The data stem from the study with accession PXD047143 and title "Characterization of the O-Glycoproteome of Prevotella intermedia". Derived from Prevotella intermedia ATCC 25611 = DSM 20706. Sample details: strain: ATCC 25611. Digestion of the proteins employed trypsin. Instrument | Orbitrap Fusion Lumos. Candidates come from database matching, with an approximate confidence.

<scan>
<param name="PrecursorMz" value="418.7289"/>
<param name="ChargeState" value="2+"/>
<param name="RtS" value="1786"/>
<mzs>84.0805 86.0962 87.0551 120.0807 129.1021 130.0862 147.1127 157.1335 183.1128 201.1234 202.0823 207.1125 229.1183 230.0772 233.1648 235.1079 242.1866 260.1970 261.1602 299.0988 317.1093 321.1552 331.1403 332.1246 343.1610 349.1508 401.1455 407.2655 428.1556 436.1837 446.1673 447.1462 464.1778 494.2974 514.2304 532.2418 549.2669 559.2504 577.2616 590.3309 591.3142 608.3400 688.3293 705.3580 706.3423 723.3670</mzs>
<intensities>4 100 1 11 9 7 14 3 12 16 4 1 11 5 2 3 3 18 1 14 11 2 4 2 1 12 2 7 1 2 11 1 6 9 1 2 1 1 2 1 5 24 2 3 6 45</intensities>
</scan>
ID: LDNSFLK
Confidence: high
Theoretical neutral mass: 835.4440 Da
Mass error: -0.9 ppm
Matched intensity: 90%
Bonds covered: 6 of 6
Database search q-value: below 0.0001
Source protein: Uncharacterized protein (CUB97_09355, A0A2M8MBF3)
Order not fixed by the main ion series: none
Peak assignments: 84.0805 -> immonium K-NH3, 86.0962 -> immonium L/I, 87.0551 -> immonium N, 120.0807 -> immonium F, 129.1021 -> y1-H2O, 130.0862 -> y1-NH3, 147.1127 -> y1, 201.1234 -> a2, 202.0823 -> int(NS), 207.1125 -> int(SF-CO), 229.1183 -> b2, 230.0772 -> int(DN), 233.1648 -> int(FL-CO), 235.1079 -> int(SF), 242.1866 -> y2-H2O, 260.1970 -> y2, 261.1602 -> int(FL), 299.0988 -> int(DNS-H2O), 317.1093 -> int(DNS), 331.1403 -> int(NSF-H2O), 343.1610 -> b3, 349.1508 -> int(NSF), 407.2655 -> y3, 464.1778 -> int(DNSF), 494.2974 -> y4, 549.2669 -> a5, 559.2504 -> b5-H2O, 577.2616 -> b5, 590.3309 -> y5-H2O, 591.3142 -> y5-NH3, 608.3400 -> y5, 705.3580 -> y6-H2O, 706.3423 -> y6-NH3, 723.3670 -> y6